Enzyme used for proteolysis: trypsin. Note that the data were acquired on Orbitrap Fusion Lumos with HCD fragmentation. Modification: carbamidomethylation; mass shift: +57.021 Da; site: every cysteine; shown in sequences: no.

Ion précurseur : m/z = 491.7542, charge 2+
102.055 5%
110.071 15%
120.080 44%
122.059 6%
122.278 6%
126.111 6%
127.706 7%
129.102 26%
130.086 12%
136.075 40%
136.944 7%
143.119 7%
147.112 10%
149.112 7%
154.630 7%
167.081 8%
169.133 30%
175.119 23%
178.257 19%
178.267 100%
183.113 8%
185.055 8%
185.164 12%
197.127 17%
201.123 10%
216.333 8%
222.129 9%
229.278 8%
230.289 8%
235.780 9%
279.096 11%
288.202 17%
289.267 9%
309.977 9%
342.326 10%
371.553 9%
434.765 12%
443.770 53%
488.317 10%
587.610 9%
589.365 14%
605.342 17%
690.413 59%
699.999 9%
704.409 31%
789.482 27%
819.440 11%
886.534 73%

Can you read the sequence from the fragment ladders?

Given a precursor m/z of 491.7542 and a charge of 2+, the neutral mass equals 981.494 Da.

The y-ion series, read from the C-terminus, with a start of 19.018 (water plus a proton):
y1 175.119: +156.101 = R
y2 288.202: +113.083 = L/I
y(n) 605.342: +317.140 = a gap of unknown composition
y(n) 704.409: +99.067 = V
y(n) 819.440: +115.031 = D
What remains between the final y ion and the whole peptide (MH+)? 163.06 = Y

Putting the steps together: YDV<gap 317.140>LR. This is not a full sequence. L = Leu or Ile.

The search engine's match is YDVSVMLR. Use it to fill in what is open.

317.140: SVM, 317.141 by calculation
Whole peptide: calculated 981.495 Da, measured 981.494.

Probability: 0.99
Peak annotations: {"immonium Y": 136.075, "y_6": 704.409, "y_1": 175.119, "y_2": 288.202, "y_5": 605.342, "y_7": 819.440, "b_2": 279.096}